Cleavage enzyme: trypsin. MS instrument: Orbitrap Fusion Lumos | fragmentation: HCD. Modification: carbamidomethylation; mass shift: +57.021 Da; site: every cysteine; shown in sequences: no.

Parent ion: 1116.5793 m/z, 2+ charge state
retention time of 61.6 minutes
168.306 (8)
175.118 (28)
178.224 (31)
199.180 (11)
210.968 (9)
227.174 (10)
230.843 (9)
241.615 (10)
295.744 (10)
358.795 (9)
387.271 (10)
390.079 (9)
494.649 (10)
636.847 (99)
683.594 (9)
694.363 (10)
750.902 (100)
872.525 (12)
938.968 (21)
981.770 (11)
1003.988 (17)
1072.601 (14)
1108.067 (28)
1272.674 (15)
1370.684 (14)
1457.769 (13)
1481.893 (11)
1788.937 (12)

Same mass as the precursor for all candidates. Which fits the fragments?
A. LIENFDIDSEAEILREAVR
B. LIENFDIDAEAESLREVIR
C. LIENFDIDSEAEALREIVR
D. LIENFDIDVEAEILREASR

Best fit: B

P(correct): 0.99
Peak annotations:
| m/z | ion |
|---|---|
| 175.118 | y_1 |
| 199.180 | a_2 |
| 227.174 | b_2 |
| 387.271 | y_3 |
| 636.847 | y_11^2+ |
| 694.363 | y_12^2+ |
| 750.902 | y_13^2+ |
| 872.525 | y_7 |
| 938.968 | y_16^2+ |
| 1072.601 | y_9 |
| 1108.067 | precursor-NH3^2+ |
| 1272.674 | y_11 |
| 1370.684 | y_12-NH3 |